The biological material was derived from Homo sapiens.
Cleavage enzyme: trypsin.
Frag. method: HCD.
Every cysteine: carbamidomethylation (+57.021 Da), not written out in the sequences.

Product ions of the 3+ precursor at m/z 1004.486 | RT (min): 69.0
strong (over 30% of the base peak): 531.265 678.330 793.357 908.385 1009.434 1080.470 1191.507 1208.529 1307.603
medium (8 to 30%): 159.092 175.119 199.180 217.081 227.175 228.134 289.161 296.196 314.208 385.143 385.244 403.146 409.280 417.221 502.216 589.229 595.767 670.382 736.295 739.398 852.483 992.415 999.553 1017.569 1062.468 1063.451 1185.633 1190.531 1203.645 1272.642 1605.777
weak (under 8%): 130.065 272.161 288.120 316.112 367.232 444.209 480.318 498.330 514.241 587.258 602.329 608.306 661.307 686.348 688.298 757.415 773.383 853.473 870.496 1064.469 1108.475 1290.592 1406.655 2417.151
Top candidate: LLSLAGDSLFWSEADVVQATDDFNQNR
Estimated probability: 0.99
Modifications: none
Molecular formula: C132H199N35O46
Bonds covered: 20 of 26
Stretches of unproven order: L4-A5, G6-D7, S12-D15
Fragment assignments: 175.119 (y1), 289.161 (y2), 417.221 (y3), 531.265 (y4), 678.330 (y5), 793.357 (y6), 908.385 (y7), 1009.434 (y8), 1080.470 (y9), 1208.529 (y10), 1307.603 (y11), 1406.655 (y12), 227.175 (b2), 314.208 (b3), 498.330 (b5), 670.382 (b7), 757.415 (b8), 870.496 (b9), 1017.569 (b10), 1203.645 (b11), 1605.777 (b15), 514.241 (y4-NH3), 661.307 (y5-NH3), 992.415 (y8-NH3), 1062.468 (y9-H2O), 1063.451 (y9-NH3), 1190.531 (y10-H2O), 1191.507 (y10-NH3), 595.767 (y10-H2O^2+), 296.196 (b3-H2O), 409.280 (b4-H2O), 480.318 (b5-H2O), 739.398 (b8-H2O), 852.483 (b9-H2O), 999.553 (b10-H2O), 1185.633 (b11-H2O), 199.180 (a2), 217.081 (SE internal), 228.134 (VQ internal), 272.161 (SLA internal), 288.120 (SEA internal), 316.112 (EAD internal), 385.244 (LSLA internal), 403.146 (SEAD internal), 159.092 (Imm-W)